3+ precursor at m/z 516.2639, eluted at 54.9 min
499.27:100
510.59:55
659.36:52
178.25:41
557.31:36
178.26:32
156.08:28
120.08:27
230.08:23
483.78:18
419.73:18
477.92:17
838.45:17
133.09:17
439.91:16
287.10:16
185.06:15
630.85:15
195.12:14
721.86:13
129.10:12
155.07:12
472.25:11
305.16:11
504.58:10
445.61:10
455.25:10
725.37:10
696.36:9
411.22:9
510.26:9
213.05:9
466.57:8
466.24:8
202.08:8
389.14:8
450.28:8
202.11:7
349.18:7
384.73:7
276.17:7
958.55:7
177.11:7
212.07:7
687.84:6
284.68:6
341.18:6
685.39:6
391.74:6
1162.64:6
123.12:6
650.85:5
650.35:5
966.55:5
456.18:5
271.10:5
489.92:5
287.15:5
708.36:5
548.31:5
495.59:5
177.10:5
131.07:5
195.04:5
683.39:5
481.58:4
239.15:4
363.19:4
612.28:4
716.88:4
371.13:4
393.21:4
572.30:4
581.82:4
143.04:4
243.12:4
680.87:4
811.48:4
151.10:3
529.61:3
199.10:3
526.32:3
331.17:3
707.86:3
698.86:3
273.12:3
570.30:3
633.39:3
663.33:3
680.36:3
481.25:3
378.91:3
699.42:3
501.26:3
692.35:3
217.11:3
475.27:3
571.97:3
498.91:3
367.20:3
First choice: DNGFFKILRGQDH
Estimated confidence: 0.99
Mods: none; Precursor mass error: +0.7 ppm; Backbone bonds with an ion: 11 of 12; From protein: Cathepsin B (CTSB, P07858); Protein's organism: Homo sapiens
Explained peaks:
- prec-NH3(3+), 510.59
- y11(2+), 659.36
- y9(2+), 557.31
- y1, 156.08
- F immonium, 120.08
- b2, 230.08
- y8(2+), 483.78
- y7(2+), 419.73
- y12(3+), 477.92
- y7, 838.45
- y11(3+), 439.91
- b3, 287.10
- y10(2+), 630.85
- y6, 725.37
- b12(2+), 696.36
- prec-H2O(3+), 510.26
- b2-NH3, 213.05
- a2, 202.08
- internal FK, 276.17
- b2-H2O, 212.07
- b12-NH3(2+), 687.84
- y11-NH3(2+), 650.85
- y11-H2O(2+), 650.35
- y8, 966.55
- y4, 456.18
- y2, 271.10
- y12-NH3(2+) iso1, 708.36
- y9-H2O(2+), 548.31
- y6(2+), 363.19
- y5, 612.28
- y12-NH3(2+), 707.86
- y8-NH3(2+), 475.27

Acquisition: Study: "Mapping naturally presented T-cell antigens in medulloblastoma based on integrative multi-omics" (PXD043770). The sample derives from Homo sapiens. Sample conditions: material: brain tumor tissue; clinical group: medulloblastoma; extract: HLA class II immunoprecipitation (Tü39 and L243). The peptides were measured without protease digestion. Acquisition details: instrument Orbitrap Fusion Lumos, fragmentation HCD.